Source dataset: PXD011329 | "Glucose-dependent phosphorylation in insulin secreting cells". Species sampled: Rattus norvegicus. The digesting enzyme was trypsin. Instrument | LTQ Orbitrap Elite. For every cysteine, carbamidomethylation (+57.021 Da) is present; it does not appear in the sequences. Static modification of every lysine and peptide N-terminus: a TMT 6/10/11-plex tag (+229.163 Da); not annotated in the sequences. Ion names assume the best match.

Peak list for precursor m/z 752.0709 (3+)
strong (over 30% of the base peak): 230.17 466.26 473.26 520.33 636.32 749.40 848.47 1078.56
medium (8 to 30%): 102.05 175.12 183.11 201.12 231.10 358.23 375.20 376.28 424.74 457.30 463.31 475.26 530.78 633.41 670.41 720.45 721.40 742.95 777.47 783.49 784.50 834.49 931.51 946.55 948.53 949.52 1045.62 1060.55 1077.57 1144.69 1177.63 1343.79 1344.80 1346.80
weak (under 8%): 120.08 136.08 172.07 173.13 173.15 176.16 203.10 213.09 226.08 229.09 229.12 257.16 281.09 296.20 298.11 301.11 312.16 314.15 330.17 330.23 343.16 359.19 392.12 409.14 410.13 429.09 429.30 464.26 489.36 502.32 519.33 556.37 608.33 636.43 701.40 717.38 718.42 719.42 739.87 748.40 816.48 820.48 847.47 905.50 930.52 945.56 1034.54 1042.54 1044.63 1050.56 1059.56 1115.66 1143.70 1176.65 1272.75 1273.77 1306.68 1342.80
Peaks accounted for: 520.33 [y3+]; 749.40 [b5+]; 636.32 [b4+]; 848.47 [b6+]; 1078.56 [b8+]; 230.17 [intact tag]; 473.26 [b3+]; 466.26 [y8-NH3++]; 633.41 [y4+]; 834.49 [y7+]; 376.28 [y1+]; 463.31 [y2+]; 931.51 [b7-H2O+]; 358.23 [b2+]; 948.53 [y8+]; 949.52 [b7+]; 231.10 [int. TE]; 720.45 [y5+]; 777.47 [y6+]; 183.11 [int. VT-H2O]; 1060.55 [b8-H2O+]; 1077.57 [y9+]; 530.78 [y9-NH3++]; 1177.63 [b9+]; 102.05 [E immonium]; 201.12 [int. VT]; 330.23 [a2+]; 229.12 [int. EV]; 1306.68 [b10+]; 213.09 [int. TE-H2O]; 820.48 [a6+]; 312.16 [int. VTE-H2O]; 1059.56 [y9-H2O+]; 330.17 [int. VTE]; 502.32 [y3-H2O+]; 1050.56 [a8+]; 172.07 [int. NG]; 608.33 [a4+]; 816.48 [y7-H2O+]; 136.08 [Y immonium]; 173.13 [int. VT-CO]; 930.52 [y8-H2O+]; 343.16 [int. VEN]; 203.10 [int. TE-CO]; 301.11 [int. ENG]; 229.09 [int. NGG]; 1176.65 [y10+]
Best match: GADYLVTEVENGGSLGSK
Probability correct: 0.99
Modifications: only the fixed ones
Calculated monoisotopic mass: 2253.1894 Da
Matched intensity: 74%
Cleavages seen: 16 of 17
Order taken from the database: G1-A2